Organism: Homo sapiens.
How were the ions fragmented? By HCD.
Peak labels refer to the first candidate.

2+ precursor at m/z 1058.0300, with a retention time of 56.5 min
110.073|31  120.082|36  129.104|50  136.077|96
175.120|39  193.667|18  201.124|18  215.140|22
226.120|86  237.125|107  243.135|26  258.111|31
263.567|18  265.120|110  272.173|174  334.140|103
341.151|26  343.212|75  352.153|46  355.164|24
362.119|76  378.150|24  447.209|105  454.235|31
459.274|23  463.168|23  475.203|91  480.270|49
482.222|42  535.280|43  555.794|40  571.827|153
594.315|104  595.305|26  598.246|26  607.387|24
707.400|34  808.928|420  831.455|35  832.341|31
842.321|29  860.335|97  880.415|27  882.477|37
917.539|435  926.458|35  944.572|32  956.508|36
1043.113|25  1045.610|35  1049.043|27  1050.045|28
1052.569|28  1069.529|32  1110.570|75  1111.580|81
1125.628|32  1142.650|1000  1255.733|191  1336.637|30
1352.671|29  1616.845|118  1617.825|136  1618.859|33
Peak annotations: y1 +R at 175.120, y2 +P at 272.173, y3 +A at 343.212, y4 +H at 480.270, y5 +N at 594.315, y6 +I at 707.400, y8 +PL at 917.539, y8^2 at 459.274, y10 +PQ at 1142.650, y10^2 at 571.827, y11 +L at 1255.733, b6 at 860.335, y10-NH3 at 1125.628, b6-H2O at 842.321, a2 at 265.120, a6 at 832.341, internal PQ at 226.120, immonium H at 110.073, immonium F at 120.082, immonium Y at 136.077
Hits:
1. [+42.0106]-YSFPC[+57.0215]YLPQPLINHAPR | almost certain
Formula: C99H143N25O25S; Calculated monoisotopic mass: 2114.0408 Da; Mass error: +2.2 ppm; Bond coverage: 9 of 16; From protein: Cyclin-dependent kinase 18 (CDK18, Q07002); Position in protein: 377-393; Organism: Homo sapiens; Measured neutral mass: 2114.045 Da; Order not fixed by the main ion series: Y1-Y6, P8-Q9, P10-L11